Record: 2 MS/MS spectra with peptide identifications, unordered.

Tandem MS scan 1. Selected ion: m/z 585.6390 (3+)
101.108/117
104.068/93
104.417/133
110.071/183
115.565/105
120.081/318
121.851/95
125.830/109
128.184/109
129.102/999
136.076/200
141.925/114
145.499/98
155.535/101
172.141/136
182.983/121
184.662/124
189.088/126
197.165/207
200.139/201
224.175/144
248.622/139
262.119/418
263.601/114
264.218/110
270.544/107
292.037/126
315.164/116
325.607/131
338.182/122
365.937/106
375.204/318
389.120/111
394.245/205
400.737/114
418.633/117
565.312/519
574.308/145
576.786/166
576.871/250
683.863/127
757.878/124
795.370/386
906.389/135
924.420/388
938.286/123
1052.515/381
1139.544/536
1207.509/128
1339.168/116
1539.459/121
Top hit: KLFNLSKEDDVRQY
Estimated confidence: high
Peaks accounted for: y9 at 1139.544 | y4 at 565.312 | y7 at 924.420 | y6 at 795.370 | y8 at 1052.515 | imm. F at 120.081 | internal-LFN at 375.204 | imm. Y at 136.076 | b2-H2O at 224.175 | y7-H2O at 906.389 | a1 at 101.108

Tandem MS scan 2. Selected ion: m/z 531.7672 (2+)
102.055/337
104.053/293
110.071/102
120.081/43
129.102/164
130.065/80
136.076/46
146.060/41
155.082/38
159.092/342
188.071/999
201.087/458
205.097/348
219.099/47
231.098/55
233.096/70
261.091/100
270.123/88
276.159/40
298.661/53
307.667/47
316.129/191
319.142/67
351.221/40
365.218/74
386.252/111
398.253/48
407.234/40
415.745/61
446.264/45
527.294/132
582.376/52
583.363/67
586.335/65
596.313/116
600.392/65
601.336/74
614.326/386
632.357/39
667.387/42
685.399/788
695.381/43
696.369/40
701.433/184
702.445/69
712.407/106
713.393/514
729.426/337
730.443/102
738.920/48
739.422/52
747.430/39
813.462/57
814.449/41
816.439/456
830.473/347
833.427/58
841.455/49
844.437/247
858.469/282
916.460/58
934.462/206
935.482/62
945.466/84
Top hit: RLQESVMEA
Estimated confidence: high
Peaks accounted for: a6 at 685.399 | b6 at 713.393 | y2-H2O at 201.087 | a7 at 816.439 | b5 at 614.326 | imm. E at 102.055 | imm. M at 104.053 | b7 at 844.437 | b4 at 527.294 | b5-H2O at 596.313 | a5 at 586.335 | b5-H2O++ at 298.661 | b3 at 398.253 | y2 at 219.099 | b5++ at 307.667 | b6-H2O at 695.381 | b6-NH3 at 696.369

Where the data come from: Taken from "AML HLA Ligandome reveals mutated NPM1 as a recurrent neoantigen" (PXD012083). The material is from Homo sapiens. Cell lysis, HLA class I capture with W6/32 or HLA-DR capture with L243 on Protein A Sepharose, acetic acid elution, MWCO filtration, C18 StageTip desalting; nanoLC-MS/MS on in-house C18 columns, Orbitrap Elite (patients) or Fusion Lumos (cell lines). Sample details: material: peripheral blood mononuclear cells; clinical group: acute myeloid leukemia; extract: HLA-bound peptides (immunoprecipitation). Was there a digestion step? No, the peptides were measured without protease treatment. Frag. method: HCD.